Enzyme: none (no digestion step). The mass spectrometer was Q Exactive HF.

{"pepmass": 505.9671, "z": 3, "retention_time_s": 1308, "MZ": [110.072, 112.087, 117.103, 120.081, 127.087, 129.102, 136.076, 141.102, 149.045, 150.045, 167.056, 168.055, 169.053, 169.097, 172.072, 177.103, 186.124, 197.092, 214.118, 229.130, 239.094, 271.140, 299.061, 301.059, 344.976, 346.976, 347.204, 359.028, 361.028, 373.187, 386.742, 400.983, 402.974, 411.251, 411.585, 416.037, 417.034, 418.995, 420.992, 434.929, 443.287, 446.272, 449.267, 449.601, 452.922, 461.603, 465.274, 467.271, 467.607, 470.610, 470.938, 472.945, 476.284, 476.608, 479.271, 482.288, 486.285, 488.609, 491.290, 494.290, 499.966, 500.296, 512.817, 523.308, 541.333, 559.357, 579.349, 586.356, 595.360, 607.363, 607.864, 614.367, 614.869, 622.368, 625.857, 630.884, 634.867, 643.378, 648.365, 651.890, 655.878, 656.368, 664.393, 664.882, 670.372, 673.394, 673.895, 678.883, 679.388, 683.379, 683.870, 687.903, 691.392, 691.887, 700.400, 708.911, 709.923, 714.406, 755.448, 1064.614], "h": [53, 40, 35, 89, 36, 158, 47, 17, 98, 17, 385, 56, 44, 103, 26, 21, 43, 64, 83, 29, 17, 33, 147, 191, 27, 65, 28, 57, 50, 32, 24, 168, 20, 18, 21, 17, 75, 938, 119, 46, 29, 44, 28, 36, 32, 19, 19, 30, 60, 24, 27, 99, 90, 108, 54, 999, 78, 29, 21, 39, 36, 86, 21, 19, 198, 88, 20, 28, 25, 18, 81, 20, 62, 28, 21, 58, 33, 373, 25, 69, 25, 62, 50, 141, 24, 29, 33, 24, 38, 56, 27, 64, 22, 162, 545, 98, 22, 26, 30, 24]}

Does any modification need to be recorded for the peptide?
No modification to report.

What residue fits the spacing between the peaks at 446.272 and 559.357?
With a residue mass of 113.084, leucine or isoleucine (L/I) matches the gap of 113.085.

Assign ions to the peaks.
347.204 [y3], 446.272 [y4], 559.357 [y5], 386.742 [y7 2+], 443.287 [y8 2+], 651.890 [y12 2+], 434.929 [y12 3+], 708.911 [y13 2+], 472.945 [y13 3+], 214.118 [b2], 271.140 [b3], 479.271 [b9 2+], 229.130 [y2-NH3], 755.448 [y7-NH3], 512.817 [y9-NH3 2+], 541.333 [y10-NH3 2+], 614.869 [y11-NH3 2+], 643.378 [y12-NH3 2+], 700.400 [y13-NH3 2+], 197.092 [b2-NH3], 186.124 [a2], 499.966 [precursor-H2O 3+], 500.296 [precursor-NH3 3+], 112.087 [immonium R-NH3], 120.081 [immonium F]

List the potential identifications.
VNGFGRIGRLVTRA (0.99)